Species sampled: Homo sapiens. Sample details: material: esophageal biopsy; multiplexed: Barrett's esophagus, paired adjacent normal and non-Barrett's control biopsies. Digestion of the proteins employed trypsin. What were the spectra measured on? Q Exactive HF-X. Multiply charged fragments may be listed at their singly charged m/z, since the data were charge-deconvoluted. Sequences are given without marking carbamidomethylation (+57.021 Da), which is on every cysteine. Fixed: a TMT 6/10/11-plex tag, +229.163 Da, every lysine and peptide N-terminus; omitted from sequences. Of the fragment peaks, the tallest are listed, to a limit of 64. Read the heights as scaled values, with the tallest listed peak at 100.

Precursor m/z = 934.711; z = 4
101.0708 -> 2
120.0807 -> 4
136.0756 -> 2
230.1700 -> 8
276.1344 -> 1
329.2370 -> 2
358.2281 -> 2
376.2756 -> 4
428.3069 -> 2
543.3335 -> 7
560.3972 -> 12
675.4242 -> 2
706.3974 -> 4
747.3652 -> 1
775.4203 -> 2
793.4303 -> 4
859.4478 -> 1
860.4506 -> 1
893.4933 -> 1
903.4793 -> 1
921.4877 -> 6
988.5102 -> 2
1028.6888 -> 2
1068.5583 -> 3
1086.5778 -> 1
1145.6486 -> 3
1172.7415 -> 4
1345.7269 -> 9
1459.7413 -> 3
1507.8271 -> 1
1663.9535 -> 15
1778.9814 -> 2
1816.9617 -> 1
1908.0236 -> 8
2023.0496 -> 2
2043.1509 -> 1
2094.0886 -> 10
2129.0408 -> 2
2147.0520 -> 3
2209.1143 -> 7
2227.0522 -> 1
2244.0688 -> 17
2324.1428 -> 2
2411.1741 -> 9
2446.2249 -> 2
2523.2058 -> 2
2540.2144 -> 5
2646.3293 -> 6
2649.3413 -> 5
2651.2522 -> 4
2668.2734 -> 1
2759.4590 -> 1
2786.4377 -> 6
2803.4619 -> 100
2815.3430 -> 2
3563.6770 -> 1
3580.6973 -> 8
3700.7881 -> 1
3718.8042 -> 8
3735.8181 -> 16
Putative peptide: VVDYSQFQESDDADEDYGRDSGPPTKK
Confidence: high, 99%
Other contenders: none in contention
Formula: C153[13C]12H250N37[15N]3O58
Theoretical neutral mass: 3734.8156 Da
Intensity explained: 41%
Species: Homo sapiens
Observed mass: 3734.815 Da
Order not shown by the fragments: Y17-D20, S21-G22, P23-K26
Labelled peaks: 376.2756 y1+ | 1028.6888 y5+ | 1172.7415 y7+ | 1663.9535 y11+ | 1778.9814 y12+ | 1908.0236 y13+ | 2023.0496 y14+ | 2094.0886 y15+ | 2209.1143 y16+ | 2324.1428 y17+ | 2411.1741 y18+ | 2540.2144 y19+ | 2668.2734 y20+ | 2815.3430 y21+ | 329.2370 b1+ | 428.3069 b2+ | 543.3335 b3+ | 706.3974 b4+ | 793.4303 b5+ | 921.4877 b6+ | 1068.5583 b7+ | 2523.2058 y19-NH3+ | 2651.2522 y20-NH3+ | 775.4203 b5-H2O+ | 903.4793 b6-H2O+ | 893.4933 a6+ | 3735.8181 parent+ | 101.0708 Q immonium | 120.0807 F immonium | 136.0756 Y immonium | 230.1700 intact tag